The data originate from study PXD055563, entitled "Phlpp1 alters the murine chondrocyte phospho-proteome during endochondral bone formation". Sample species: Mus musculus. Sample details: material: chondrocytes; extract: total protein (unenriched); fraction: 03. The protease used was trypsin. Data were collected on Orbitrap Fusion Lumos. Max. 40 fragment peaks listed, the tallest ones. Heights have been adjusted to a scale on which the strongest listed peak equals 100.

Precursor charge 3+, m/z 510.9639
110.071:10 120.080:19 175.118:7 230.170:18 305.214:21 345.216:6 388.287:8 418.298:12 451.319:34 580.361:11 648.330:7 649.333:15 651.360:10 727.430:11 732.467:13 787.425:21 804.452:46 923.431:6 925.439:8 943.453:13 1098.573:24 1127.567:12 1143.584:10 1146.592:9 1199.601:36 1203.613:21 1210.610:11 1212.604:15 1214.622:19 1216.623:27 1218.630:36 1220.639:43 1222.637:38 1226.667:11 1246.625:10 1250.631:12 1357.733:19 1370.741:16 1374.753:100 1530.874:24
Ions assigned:
b4	804.452
y1	451.319
precursor	1530.874
tag ion	305.214
b4-NH3	787.425
immonium F	120.080
b1	418.298
y3	727.430
y2	580.361
b3²⁺	345.216
Proposed peptides:
#1 [TMTpro]-LRDDFEK[TMTpro] - 99%
Modified residues: a TMTpro tag on the N-terminus and a TMTpro tag on K7
Calculated monoisotopic mass: 1529.8699 Da
Intensity explained: 26%
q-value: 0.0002
Protein match: Thyroid hormone receptor-associated protein 3 (Thrap3, Q569Z6)